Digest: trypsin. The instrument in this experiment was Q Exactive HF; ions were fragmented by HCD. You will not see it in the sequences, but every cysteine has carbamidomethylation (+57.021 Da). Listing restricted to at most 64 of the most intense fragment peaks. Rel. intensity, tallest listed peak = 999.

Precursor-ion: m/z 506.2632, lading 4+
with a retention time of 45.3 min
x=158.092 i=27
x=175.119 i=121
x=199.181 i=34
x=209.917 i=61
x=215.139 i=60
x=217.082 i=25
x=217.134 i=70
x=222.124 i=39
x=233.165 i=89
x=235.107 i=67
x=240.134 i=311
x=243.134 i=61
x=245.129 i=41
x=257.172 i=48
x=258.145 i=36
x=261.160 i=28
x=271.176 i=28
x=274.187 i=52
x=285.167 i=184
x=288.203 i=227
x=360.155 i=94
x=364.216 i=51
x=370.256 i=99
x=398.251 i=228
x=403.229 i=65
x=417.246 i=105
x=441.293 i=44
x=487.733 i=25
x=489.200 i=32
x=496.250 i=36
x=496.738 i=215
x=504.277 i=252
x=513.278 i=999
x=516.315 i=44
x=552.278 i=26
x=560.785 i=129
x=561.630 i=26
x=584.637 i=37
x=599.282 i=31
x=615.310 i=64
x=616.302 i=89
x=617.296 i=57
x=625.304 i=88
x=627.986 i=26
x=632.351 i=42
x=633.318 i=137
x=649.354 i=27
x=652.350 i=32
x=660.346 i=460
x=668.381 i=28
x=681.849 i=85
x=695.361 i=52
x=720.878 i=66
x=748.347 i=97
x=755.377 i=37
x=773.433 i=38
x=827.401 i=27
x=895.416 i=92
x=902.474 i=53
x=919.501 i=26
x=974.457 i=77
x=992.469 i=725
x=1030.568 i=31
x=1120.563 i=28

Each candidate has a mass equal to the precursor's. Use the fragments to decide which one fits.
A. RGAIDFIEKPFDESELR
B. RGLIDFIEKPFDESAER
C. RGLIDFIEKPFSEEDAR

Answer: A, RGAIDFIEKPFDESELR.

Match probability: 99%
Explained peaks:
175.119  y1
288.203  y2
417.246  y3
504.277  y4
633.318  y5
748.347  y6
895.416  y7
992.469  y8
496.738  y8++
1120.563  y9
560.785  y9++
625.304  y10++
681.849  y11++
755.377  y12++
285.167  b3
398.251  b4
513.278  b5
660.346  b6
773.433  b7
902.474  b8
1030.568  b9
695.361  b12++
158.092  y1-NH3
271.176  y2-NH3
615.310  y5-H2O
974.457  y8-H2O
487.733  y8-H2O++
496.250  b5-NH3
257.172  a3
370.256  a4
632.351  a6
215.139  IE-CO internal
217.082  ES internal
217.134  PF-CO internal
233.165  FI-CO internal
240.134  EK-H2O internal
243.134  IE internal
245.129  PF internal
258.145  EK internal
261.160  FI internal
360.155  PFD internal
489.200  PFDE internal